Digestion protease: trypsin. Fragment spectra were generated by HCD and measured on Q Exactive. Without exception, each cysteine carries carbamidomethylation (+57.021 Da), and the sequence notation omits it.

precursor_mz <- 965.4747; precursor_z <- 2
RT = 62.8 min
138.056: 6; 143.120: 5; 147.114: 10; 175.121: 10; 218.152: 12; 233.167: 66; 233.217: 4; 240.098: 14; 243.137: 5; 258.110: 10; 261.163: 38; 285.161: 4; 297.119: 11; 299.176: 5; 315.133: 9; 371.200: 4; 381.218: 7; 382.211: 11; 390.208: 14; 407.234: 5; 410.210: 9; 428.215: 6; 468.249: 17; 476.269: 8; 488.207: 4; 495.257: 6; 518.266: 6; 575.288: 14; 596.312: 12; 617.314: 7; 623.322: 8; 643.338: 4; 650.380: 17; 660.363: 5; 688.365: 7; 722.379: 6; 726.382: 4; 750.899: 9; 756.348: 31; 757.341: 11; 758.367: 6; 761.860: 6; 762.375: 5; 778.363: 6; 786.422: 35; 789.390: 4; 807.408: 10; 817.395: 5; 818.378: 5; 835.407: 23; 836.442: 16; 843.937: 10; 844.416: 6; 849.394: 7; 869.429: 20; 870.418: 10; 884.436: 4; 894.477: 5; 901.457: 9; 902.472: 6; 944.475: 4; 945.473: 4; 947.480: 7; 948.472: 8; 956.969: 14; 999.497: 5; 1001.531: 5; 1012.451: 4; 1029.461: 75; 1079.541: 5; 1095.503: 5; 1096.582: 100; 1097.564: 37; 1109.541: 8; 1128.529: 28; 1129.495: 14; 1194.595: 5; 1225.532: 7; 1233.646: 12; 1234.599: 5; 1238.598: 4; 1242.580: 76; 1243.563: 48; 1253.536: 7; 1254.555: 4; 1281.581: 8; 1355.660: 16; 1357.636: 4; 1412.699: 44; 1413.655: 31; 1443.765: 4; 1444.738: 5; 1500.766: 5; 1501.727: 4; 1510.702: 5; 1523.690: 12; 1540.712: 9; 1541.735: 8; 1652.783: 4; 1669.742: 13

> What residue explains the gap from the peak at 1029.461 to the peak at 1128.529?
Observed 99.068, residue mass 99.068, matched to valine (V).

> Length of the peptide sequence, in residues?
It contains 16 residues.

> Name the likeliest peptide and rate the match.
FIEQGINVCLCQSYAK
How sure: 0.99

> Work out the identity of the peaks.
147.114 = y1, 218.152 = y2, 233.167 = a2, 261.163 = b2, 285.161 = internal-GIN, 299.176 = internal-QGI, 315.133 = internal-EQG, 381.218 = y3, 390.208 = b3, 468.249 = y4, 518.266 = b4, 575.288 = b5, 596.312 = y5, 688.365 = b6, 756.348 = y6, 761.860 = y13-H2O^2, 835.407 = y14^2, 869.429 = y7, 956.969 = prec-NH3^2, 1029.461 = y8, 1128.529 = y9, 1225.532 = y10-NH3, 1242.580 = y10, 1355.660 = y11, 1412.699 = y12, 1652.783 = y14-NH3

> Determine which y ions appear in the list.
y1, y2, y3, y4, y5, y6, y7, y8, y9, y10, y11, y12 and y14.

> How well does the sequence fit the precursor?
Computed m/z 965.4635, giving +11.6 ppm error.

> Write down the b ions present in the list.
b2, b3, b4, b5 and b6.

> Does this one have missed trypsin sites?
None were missed.